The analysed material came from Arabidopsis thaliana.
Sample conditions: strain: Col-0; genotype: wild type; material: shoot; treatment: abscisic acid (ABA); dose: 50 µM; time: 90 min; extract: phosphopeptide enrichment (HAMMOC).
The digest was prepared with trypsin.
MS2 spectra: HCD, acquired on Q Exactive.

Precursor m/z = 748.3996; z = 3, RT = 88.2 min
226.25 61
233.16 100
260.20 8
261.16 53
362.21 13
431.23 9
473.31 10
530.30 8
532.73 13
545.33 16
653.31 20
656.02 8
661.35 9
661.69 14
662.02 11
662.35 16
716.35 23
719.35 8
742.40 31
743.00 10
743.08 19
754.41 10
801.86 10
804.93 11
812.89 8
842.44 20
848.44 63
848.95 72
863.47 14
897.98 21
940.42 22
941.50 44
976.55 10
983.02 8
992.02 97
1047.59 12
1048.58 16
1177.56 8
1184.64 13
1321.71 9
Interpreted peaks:
- 260.20: y2 +IK
- 473.31: y4 +NV
- 863.47: y8
- 976.55: y9 +L
- 1047.59: y10 +A
- 1184.64: y11 +H
- 1321.71: y12 +H
- 661.35: y12²⁺
- 754.41: y14²⁺ +SV
- 804.93: y15²⁺ +T
- 848.44: y16²⁺ +S
- 897.98: y17²⁺ +V
- 941.50: y18²⁺ +S
- 992.02: y19²⁺ +T
- 1048.58: y20²⁺ +L
- 261.16: b2 +FL
- 362.21: b3 +T
- 983.02: y19-H2O²⁺
- 431.23: b4-H2O
- 530.30: b5-H2O
- 233.16: a2
- 742.40: precursor-H2O³⁺
- 848.95: y16²⁺ M+1
Putative peptide: FLTSVSTSVHHALFAGDNVIK
Conf.: firm
Modifications: none
Calculated monoisotopic mass: 2242.1746 Da
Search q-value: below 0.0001
Order not shown by the fragments: S8-V9, F14-D17, N18-V19, I20-K21